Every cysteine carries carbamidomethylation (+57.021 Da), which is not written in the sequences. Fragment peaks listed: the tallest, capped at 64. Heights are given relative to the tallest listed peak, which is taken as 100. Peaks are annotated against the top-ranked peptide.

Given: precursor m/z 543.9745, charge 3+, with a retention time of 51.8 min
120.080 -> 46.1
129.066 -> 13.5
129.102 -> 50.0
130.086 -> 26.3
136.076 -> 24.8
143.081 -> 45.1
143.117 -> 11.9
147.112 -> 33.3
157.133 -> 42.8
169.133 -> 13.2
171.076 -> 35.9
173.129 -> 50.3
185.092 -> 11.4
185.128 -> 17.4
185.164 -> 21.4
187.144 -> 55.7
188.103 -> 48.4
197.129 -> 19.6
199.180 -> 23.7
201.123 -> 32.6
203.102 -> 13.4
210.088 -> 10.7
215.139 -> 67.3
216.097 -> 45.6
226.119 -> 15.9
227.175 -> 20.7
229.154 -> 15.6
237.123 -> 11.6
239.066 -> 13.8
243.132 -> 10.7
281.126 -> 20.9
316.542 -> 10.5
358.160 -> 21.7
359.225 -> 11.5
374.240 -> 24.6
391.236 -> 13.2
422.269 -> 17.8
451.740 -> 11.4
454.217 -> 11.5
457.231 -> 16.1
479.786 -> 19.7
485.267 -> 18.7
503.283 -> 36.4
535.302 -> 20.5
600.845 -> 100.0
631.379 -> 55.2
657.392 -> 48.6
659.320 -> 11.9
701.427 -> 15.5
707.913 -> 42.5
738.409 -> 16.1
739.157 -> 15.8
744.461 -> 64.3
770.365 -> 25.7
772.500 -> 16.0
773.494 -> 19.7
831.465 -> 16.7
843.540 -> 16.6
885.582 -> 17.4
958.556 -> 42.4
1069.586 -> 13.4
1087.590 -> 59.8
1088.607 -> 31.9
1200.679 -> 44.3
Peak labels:
mz,ion
147.112,y1 +K
374.240,y3 +NL
503.283,y4 +E
631.379,y5 +K
744.461,y6 +L
843.540,y7 +V
422.269,y7²⁺
958.556,y8 +D
479.786,y8²⁺
1087.590,y9 +E
1200.679,y10 +L
600.845,y10²⁺
657.392,y11²⁺ +L
707.913,y12²⁺ +T
216.097,b2 +NT
129.102,y1-H2O
130.086,y1-NH3
485.267,y4-H2O
1069.586,y9-H2O
535.302,y9-H2O²⁺
770.365,b7-NH3
188.103,a2
185.092,internal-TT-H2O
187.144,internal-TL-CO
197.129,internal-TL-H2O
199.180,internal-LL-CO
203.102,internal-TT
215.139,internal-TL
227.175,internal-LL
243.132,internal-LE
358.160,internal-LED
457.231,internal-LEDV
ID: NTTLLEDVLKENLK - 0.99
Molecular formula: C71H124N18O25; Monoisotopic mass: 1628.8985 Da; Mass error: +1.9 ppm; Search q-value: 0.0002; Protein: CRISPR-associated protein, Cmr3 family (cmr3, B0M906); Taxon: Anaerostipes caccae; Observed mass: 1628.902 Da; Order taken from the database: N1-T2, N12-L13

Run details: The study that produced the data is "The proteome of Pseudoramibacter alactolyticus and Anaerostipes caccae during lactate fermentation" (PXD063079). Species listed for the study: Anaerostipes caccae and Pseudoramibacter alactolyticus. Sample conditions: material: cells; time: mid-exponential phase. The protein sample was treated with trypsin for digestion. Tandem mass spectra were obtained on Q Exactive by means of HCD fragmentation.